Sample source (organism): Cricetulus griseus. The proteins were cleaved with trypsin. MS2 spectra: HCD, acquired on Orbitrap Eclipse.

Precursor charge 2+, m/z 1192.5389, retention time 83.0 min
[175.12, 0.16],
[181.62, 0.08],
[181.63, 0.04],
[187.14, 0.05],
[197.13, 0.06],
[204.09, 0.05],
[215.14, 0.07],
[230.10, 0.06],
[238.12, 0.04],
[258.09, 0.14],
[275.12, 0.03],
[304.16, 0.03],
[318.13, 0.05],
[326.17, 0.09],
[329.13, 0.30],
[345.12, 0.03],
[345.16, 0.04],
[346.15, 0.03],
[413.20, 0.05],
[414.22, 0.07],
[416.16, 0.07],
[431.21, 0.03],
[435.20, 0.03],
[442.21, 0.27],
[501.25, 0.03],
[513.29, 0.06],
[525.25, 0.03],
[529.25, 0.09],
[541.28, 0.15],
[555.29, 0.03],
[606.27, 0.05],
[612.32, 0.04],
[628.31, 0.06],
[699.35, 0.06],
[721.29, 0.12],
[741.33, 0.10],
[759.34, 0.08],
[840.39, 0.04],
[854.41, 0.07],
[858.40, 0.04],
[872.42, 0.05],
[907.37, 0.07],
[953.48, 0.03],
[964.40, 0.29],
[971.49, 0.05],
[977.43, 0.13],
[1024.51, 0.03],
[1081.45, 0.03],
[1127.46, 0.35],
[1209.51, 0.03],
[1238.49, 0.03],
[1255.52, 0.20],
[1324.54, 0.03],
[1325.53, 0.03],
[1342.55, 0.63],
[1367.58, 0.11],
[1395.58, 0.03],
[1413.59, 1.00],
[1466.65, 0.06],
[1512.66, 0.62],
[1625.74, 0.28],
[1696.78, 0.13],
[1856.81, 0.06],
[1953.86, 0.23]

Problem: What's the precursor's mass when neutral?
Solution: Result 2383.063 Da; calc: (m/z − 1.00728) × 2.

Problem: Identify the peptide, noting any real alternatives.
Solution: LTESPC[Carbamidomethyl]ALVASQYGWS[Formyl]GNMER
Confidence: strong

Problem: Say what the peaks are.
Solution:
1413.59: y12
1342.55: y11
1512.66: y13
1127.46: y9
329.13: PC[Carbamidomethyl]A internal
964.40: y8
1625.74: y14
442.21: PC[Carbamidomethyl]AL internal
1953.86: y17
1255.52: y10
175.12: y1
541.28: PC[Carbamidomethyl]ALV internal
258.09: PC[Carbamidomethyl] internal
1696.78: y15
977.43: y17^2
721.29: y6
741.33: b7-H2O
326.17: b3-H2O
759.34: b7
215.14: b2
854.41: b8-H2O
416.16: SPC[Carbamidomethyl]A internal
907.37: y7
197.13: b2-H2O
1856.81: y16
230.10: PC[Carbamidomethyl]-CO internal
971.49: b9
318.13: TES internal
872.42: b8
187.14: a2
606.27: y5
413.20: b4-H2O
612.32: PC[Carbamidomethyl]ALVA internal
345.16: C[Carbamidomethyl]AL internal
1238.49: y10-NH3
1325.53: y11-NH3
304.16: y2
1395.58: y12-H2O
953.48: b9-H2O
1024.51: b10-H2O
435.20: y3
1324.54: y11-H2O
345.12: SPC[Carbamidomethyl] internal
431.21: b4

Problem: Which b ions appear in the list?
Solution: b2, b4, b7, b8 and b9.

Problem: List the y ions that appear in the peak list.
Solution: y1, y2, y3, y5, y6, y7, y8, y9, y10, y11, y12, y13, y14, y15, y16 and y17.